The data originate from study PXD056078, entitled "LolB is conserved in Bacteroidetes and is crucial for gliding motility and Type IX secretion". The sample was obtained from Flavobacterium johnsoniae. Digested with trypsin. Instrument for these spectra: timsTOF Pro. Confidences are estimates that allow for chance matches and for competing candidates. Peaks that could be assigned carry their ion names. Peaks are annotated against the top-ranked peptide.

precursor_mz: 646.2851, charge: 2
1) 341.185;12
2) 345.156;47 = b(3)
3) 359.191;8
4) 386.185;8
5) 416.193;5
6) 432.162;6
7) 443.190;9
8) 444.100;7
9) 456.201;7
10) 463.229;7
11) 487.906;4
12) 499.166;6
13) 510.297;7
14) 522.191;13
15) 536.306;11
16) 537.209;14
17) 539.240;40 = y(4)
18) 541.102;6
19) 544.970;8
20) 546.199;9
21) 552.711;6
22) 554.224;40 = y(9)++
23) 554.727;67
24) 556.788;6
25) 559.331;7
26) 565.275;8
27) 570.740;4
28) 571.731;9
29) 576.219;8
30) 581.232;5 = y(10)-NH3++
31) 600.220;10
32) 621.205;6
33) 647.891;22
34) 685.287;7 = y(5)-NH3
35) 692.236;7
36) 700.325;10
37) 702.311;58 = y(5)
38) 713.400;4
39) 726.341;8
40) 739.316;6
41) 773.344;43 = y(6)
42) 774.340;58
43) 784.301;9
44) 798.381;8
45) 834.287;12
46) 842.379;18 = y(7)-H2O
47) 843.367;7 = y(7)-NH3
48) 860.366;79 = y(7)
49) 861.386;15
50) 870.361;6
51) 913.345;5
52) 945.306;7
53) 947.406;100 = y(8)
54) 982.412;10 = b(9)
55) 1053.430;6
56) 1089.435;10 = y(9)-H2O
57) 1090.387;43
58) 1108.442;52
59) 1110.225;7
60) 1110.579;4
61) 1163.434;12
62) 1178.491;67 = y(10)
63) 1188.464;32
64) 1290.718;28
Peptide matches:
1. IAC(+57.02)SSAYDNYK, 99%
Modifications: carbamidomethylation on C3; Molecular formula: C55H82N14O20S; Calculated mass: 1290.5551 Da; Intensity explained: 45%; Bonds covered: 8 of 10; Precursor neutral mass: 1290.556 Da